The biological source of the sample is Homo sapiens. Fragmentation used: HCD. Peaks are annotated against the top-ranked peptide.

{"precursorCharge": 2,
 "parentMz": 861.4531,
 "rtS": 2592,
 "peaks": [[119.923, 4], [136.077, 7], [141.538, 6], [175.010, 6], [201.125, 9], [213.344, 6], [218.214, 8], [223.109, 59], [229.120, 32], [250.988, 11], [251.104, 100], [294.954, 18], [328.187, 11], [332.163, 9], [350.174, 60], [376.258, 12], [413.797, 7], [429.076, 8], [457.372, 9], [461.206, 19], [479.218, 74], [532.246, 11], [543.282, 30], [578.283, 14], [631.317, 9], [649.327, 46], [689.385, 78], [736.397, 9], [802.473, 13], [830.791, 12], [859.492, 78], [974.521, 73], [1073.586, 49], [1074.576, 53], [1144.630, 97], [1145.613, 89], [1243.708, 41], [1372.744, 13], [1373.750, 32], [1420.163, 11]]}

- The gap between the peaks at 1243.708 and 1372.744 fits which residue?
  The gap is 129.036, which matches glutamate (E), residue mass 129.043.

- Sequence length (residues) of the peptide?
  Residue count: 16.

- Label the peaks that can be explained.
  y3 = 376.258; y6 = 689.385; y7 = 802.473; y8 = 859.492; y9 = 974.521; y10 = 1073.586; y11 = 1144.630; y12 = 1243.708; y13 = 1372.744; y14++ = 736.397; b2 = 251.104; b3 = 350.174; b4 = 479.218; b5 = 578.283; b6 = 649.327; b3-H2O = 332.163; b4-H2O = 461.206; b6-H2O = 631.317; a2 = 223.109; int(VE-CO) = 201.125; int(VE) = 229.120; int(VEV) = 328.187; int(PSETK) = 543.282; Imm-Y = 136.077

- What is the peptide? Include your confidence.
  SYVEVAVDGLPSETKK (confident)

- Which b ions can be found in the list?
  b2, b3, b4, b5 and b6.